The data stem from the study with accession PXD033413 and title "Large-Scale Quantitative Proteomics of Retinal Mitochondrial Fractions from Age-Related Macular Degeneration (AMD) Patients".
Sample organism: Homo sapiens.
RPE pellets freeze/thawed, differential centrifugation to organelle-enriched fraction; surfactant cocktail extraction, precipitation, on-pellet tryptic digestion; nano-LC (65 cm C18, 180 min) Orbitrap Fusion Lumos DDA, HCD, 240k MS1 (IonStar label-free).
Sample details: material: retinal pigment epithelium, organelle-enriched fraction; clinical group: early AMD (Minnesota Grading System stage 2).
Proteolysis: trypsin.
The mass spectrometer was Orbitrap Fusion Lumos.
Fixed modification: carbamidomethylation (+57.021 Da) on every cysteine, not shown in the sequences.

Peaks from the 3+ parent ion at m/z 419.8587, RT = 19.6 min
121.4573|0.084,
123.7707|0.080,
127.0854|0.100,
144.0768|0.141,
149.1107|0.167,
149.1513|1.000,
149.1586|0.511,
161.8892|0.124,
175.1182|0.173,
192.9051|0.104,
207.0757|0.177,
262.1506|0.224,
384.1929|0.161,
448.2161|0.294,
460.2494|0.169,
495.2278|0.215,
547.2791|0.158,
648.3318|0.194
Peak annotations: 144.0768: a2+, 175.1182: y1+, 262.1506: y2+, 384.1929: y7-H2O++, 448.2161: y4+, 495.2278: y9++, 547.2791: y5+, 648.3318: y6+
Call: NGPGM(+15.99)HTVGESR
Assignment confidence: firm, 99%
Modified residues: oxidation on M5
Calculated mass: 1256.5568 Da
Error: -2.0 ppm
Cleavages seen: 6 of 11
Taxon: Homo sapiens
Order not fixed by the main ion series: N1-P3, G4-H6, G9-E10